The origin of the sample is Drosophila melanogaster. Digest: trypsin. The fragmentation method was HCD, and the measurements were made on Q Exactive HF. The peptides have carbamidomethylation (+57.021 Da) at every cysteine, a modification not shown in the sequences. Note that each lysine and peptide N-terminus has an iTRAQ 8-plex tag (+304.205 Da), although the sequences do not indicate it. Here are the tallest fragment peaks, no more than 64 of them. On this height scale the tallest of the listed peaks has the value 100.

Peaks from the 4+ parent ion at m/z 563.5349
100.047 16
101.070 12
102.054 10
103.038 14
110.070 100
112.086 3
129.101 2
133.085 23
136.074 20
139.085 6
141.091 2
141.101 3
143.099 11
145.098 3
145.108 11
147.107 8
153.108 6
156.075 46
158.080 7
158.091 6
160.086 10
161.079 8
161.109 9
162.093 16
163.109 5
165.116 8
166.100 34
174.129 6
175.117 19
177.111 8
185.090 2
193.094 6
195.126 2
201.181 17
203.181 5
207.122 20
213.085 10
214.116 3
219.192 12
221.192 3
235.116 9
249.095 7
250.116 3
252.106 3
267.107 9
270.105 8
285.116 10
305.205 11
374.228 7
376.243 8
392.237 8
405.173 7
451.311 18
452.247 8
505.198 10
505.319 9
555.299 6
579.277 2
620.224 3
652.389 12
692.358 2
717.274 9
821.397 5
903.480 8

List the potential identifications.
SLFHNPHVNALPDGYEH [secure, 99%]

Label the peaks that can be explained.
102.05: immonium E | 110.07: immonium H | 136.07: immonium Y | 156.08: y1 | 267.11: y2-H2O | 270.11: internal-PDG | 285.12: y2 | 392.24: b1 | 452.25: b5^2 | 505.20: y4 | 505.32: b2 | 620.22: y5 | 652.39: b3 | 717.27: y6 | 903.48: b5

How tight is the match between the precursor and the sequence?
The mass error is -0.9 ppm, as the calculated m/z is 563.5354.

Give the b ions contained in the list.
b1, b2, b3 and b5.

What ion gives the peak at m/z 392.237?
That peak, m/z 392.237, is b1: the first residue (S), charge 1+.

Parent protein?
Levy, isoform A (levy, Q9W1N3), residues 93 to 109.